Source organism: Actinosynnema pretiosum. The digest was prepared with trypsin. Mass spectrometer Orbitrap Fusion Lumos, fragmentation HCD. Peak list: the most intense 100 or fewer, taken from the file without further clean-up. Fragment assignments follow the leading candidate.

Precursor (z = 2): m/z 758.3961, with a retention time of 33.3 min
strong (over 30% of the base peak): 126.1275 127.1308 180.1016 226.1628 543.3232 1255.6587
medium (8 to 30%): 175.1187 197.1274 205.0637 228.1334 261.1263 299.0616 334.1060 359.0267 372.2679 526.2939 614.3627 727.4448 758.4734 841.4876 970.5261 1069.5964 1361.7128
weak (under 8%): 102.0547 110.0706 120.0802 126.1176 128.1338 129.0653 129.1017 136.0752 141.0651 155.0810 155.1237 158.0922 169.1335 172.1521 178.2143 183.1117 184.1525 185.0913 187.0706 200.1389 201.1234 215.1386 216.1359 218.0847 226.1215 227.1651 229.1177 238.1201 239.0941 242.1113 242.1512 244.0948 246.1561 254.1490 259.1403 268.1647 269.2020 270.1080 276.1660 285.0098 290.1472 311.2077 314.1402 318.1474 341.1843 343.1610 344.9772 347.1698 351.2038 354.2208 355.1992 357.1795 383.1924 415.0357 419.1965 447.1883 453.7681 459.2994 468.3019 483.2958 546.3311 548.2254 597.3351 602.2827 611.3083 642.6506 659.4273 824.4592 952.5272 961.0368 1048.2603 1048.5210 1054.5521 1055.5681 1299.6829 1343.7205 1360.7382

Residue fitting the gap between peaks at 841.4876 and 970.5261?
The gap is 129.0385, which matches glutamate (E), residue mass 129.0426.

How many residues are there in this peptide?
It contains 14 residues.

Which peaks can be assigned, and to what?
- immonium E, 102.05
- y(1)-NH3, 158.09
- y(1), 175.12
- b(2)-CH4SO, 197.13
- b(3)-CH4SO, 254.15
- y(2)-NH3, 259.14
- b(2), 261.13
- int(PGL), 268.16
- y(2), 276.17
- b(3), 318.15
- int(M(ox)GE), 334.11
- int(VEN), 343.16
- b(4)-CH4SO, 383.19
- a(4), 419.20
- b(4), 447.19
- y(5)-NH3, 526.29
- y(5), 543.32
- y(6)-NH3, 597.34
- y(6), 614.36
- y(7), 727.44
- y(8)-NH3, 824.46
- y(8), 841.49
- y(9)-H2O, 952.53
- y(9), 970.53
- y(10), 1069.60
- y(12), 1255.66

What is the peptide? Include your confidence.
IM(ox)GEVENIAPGLTR
P(correct): 99%
Other possibilities: none

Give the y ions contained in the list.
y1, y2, y5, y6, y7, y8, y9, y10 and y12.

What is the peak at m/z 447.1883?
The ion observed at m/z 447.1883 is b(4). It represents the first 4 residues (IMGE), charge 1+.

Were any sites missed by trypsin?
No missed cleavages.